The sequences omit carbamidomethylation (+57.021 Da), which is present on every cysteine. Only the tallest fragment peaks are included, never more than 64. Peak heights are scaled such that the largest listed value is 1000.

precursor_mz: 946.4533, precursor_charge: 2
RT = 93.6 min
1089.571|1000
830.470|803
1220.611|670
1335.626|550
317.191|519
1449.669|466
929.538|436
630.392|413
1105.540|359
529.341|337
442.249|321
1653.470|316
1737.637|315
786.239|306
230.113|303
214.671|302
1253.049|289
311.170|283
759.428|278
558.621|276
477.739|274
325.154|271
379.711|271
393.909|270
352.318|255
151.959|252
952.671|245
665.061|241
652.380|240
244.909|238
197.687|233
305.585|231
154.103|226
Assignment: VTQNNDMCVAETLVAAR (confidence 99%)
Calculated mass: 1890.8928 Da | Observed mass: 1890.892 Da
Fragment annotation:
230.113 → internal TQ
311.170 → b3-H2O
317.191 → y3
529.341 → y5
630.392 → y6
759.428 → y7
830.470 → y8
929.538 → y9
1089.571 → y10
1220.611 → y11
1335.626 → y12
1449.669 → y13

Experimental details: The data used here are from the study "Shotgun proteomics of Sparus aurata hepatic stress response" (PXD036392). Derived from Sparus aurata. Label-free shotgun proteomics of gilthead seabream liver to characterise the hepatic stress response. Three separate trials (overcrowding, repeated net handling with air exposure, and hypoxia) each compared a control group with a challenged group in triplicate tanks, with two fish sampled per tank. The peptides come from proteins digested with trypsin. Acquisition instrument: Q Exactive.